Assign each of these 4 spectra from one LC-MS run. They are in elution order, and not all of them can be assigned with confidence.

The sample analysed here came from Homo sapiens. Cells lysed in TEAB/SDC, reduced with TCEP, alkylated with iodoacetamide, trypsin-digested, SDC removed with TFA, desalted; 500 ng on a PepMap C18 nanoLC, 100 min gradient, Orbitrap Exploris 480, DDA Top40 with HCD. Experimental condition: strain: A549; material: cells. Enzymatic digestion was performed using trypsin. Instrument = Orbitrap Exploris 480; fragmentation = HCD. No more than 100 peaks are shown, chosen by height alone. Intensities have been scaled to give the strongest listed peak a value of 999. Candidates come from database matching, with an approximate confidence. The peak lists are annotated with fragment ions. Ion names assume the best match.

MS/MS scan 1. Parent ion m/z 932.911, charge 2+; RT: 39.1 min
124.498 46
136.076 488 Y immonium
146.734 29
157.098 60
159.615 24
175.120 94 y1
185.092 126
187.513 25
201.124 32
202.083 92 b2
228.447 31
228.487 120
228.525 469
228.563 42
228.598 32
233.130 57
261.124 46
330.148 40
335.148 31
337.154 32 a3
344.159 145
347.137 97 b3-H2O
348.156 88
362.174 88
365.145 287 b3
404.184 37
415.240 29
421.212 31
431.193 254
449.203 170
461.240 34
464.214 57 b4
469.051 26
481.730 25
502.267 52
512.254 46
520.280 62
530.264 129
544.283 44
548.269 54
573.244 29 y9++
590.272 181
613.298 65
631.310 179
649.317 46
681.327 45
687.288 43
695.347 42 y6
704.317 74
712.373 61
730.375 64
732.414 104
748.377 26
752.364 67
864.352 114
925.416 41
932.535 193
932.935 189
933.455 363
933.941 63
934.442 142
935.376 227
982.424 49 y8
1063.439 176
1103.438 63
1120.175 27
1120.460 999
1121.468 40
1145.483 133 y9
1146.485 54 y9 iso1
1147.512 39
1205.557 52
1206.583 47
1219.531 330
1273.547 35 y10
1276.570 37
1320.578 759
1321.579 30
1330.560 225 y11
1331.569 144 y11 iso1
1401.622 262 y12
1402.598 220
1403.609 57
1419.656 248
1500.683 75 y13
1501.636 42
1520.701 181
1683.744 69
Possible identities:
1) NSYVAGQYD(cam)DAASYQR (speculative)
2) NSYVAGQYDD(cam)AASYQR (speculative)

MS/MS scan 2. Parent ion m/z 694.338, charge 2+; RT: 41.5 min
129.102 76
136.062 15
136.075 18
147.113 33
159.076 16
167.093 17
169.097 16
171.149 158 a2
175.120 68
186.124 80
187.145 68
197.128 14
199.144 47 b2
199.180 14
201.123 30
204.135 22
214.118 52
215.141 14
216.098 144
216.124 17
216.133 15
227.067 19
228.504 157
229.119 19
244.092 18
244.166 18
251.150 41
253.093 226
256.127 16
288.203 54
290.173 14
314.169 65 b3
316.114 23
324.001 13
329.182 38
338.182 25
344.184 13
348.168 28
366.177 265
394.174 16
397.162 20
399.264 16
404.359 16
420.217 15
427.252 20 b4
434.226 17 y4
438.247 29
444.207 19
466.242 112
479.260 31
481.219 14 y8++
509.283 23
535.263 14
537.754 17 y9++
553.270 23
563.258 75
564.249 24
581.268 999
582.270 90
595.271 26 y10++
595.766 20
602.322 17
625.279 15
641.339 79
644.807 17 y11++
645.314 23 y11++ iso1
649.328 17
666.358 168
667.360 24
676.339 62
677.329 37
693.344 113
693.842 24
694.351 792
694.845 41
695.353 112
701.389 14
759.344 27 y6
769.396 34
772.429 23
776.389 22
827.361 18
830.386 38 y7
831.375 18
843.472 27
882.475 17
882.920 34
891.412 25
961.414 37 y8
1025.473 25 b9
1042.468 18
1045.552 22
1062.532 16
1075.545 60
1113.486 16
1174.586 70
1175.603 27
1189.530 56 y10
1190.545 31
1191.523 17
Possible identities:
1) VVDLMAHM(cam)ASKE (speculative)
2) VVDLMAH(cam)MASKE (speculative)

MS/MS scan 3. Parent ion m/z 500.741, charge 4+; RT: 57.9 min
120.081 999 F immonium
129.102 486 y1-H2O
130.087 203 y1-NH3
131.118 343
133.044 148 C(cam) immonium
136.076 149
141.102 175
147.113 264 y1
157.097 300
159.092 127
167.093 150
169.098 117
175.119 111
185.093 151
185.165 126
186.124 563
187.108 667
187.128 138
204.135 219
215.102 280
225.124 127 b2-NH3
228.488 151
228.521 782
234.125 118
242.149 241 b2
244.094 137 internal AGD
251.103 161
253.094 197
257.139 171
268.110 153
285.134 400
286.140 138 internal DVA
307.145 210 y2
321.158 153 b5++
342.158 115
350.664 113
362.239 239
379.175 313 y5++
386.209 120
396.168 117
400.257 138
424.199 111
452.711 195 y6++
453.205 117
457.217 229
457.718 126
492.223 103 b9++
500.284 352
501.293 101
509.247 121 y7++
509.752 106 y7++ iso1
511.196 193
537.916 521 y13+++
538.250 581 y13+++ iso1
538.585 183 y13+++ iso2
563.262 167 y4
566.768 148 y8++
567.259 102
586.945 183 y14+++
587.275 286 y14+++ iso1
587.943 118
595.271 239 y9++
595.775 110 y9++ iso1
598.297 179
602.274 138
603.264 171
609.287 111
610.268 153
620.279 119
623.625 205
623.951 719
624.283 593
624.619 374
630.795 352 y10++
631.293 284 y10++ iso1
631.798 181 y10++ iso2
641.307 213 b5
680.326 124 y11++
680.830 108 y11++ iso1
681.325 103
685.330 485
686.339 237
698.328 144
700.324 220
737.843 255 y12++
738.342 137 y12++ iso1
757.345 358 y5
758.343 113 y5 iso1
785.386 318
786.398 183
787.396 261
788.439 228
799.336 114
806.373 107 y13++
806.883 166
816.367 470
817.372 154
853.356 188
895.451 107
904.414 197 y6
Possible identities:
1) LQFHDVAGDIFH(cam)QQC(cam)K (tentative)

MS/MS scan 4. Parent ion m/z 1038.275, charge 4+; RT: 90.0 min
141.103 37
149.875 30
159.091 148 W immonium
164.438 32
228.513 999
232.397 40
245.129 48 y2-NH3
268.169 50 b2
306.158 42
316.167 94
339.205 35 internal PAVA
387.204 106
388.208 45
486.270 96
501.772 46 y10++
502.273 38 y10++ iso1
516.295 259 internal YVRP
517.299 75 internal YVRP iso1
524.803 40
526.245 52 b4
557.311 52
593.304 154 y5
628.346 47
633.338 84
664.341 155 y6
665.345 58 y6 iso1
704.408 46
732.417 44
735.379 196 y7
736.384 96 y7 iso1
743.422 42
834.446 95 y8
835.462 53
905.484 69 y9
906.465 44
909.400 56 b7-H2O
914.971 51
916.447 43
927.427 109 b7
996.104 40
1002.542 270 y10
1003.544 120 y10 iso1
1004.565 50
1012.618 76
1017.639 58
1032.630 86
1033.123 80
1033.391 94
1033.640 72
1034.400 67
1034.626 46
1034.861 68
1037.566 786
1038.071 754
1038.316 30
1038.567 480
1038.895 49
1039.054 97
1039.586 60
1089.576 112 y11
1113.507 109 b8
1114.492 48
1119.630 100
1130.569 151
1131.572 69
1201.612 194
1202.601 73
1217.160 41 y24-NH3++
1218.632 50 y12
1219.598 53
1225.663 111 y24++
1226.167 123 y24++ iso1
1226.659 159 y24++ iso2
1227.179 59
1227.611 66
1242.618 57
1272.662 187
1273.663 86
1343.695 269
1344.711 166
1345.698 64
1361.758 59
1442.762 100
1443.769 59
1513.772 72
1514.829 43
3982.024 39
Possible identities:
1) (cam)-LPEEWSQWLGGSSWPGYVRPLPPAAIESPAVAAPAYSR (speculative)